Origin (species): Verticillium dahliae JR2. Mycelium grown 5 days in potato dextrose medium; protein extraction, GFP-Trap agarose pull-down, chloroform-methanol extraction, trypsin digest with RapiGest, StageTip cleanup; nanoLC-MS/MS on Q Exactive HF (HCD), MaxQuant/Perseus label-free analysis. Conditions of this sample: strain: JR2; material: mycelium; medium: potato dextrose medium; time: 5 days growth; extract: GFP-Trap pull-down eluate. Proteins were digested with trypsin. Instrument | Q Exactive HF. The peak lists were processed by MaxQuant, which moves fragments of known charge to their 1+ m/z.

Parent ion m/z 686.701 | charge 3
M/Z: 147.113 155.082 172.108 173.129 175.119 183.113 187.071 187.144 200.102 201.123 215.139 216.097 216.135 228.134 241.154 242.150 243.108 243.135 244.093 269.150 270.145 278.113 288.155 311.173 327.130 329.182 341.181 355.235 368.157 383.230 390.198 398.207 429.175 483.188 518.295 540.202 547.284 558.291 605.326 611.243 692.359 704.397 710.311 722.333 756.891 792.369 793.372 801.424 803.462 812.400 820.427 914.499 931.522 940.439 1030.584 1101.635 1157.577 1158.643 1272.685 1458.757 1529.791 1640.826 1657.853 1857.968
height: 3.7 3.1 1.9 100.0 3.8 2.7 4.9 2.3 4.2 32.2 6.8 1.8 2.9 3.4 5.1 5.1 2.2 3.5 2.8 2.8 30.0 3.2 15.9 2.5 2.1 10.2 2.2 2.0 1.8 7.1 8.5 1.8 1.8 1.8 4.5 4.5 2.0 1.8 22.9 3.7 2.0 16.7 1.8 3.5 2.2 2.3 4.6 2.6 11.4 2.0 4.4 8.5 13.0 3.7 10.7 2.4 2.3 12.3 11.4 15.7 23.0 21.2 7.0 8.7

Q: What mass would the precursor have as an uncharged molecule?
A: The neutral mass is 2057.081 Da, from (m/z − 1.00728) × 3.

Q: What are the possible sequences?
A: SISIQAGENGAVQVVSKNEK - confident

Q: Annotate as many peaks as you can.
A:
147.113	y1
172.108	int(QA-CO)
173.129	a2
183.113	b2-H2O
187.071	int(GE)
200.102	int(QA)
201.123	b2
216.097	int(EN-CO)
216.135	int(SK)
228.134	int(VQ)
242.150	int(IQ)
243.108	int(NGA)
244.093	int(EN)
270.145	b3-H2O
288.155	b3
311.173	int(SIQ-H2O)
329.182	int(SIQ)
383.230	b4-H2O
390.198	y3
518.295	y4
605.326	y5
692.359	y13-H2O(2+)
704.397	y6
756.891	y15-NH3(2+)
803.462	y7
820.427	y16-H2O(2+)
914.499	y8-NH3
931.522	y8
940.439	b10-NH3
1030.584	y9
1101.635	y10
1158.643	y11
1272.685	y12
1458.757	y14
1529.791	y15
1640.826	y16-NH3
1657.853	y16
1857.968	y18